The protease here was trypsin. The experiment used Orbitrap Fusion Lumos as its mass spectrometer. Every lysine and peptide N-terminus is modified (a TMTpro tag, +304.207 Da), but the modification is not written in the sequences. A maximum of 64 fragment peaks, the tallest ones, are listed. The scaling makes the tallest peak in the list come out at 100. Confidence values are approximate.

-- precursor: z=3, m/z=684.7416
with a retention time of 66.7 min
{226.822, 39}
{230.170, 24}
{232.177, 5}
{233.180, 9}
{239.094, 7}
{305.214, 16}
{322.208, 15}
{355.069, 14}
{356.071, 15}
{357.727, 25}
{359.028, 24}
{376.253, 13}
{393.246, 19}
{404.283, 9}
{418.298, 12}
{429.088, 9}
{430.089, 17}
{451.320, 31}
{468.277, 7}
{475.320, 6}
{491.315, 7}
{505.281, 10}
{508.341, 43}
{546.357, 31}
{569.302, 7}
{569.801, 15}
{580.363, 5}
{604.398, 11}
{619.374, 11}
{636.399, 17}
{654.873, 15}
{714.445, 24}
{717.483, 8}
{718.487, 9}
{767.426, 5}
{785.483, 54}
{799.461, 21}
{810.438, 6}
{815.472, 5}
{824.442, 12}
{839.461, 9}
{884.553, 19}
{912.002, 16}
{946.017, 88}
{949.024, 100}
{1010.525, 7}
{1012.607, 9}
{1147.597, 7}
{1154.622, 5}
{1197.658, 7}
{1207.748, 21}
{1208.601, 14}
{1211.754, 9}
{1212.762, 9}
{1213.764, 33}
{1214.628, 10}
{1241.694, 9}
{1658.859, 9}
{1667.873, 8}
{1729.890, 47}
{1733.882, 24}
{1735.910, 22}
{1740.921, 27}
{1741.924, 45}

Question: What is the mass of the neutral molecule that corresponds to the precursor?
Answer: The value is 2051.203 Da, the product of (m/z − 1.00728) and 3.

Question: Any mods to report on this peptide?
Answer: No, none to report.

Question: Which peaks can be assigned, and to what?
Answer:
  451.32 y(1)+ +K
  508.34 y(2)+ +G
  636.40 y(3)+ +Q
  799.46 y(4)+ +Y
  418.30 b(1)+ +I
  475.32 b(2)+ +G
  546.36 b(3)+ +A
  714.45 b(5)+ +PA
  785.48 b(6)+ +A
  884.55 b(7)+ +V
  1012.61 b(8)+ +Q
  491.32 y(2)-NH3+
  619.37 y(3)-NH3+
  305.21 whole tag

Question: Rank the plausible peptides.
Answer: IGAPAAVQIQYQGK
Est. probability: 0.99
Other contenders: n/a

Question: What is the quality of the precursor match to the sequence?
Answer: Error +0.3 ppm vs. calculated m/z 684.7414.

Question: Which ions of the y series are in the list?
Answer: y1, y2, y3 and y4.

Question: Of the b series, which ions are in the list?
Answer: b1, b2, b3, b5, b6, b7 and b8.

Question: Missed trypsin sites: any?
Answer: Zero.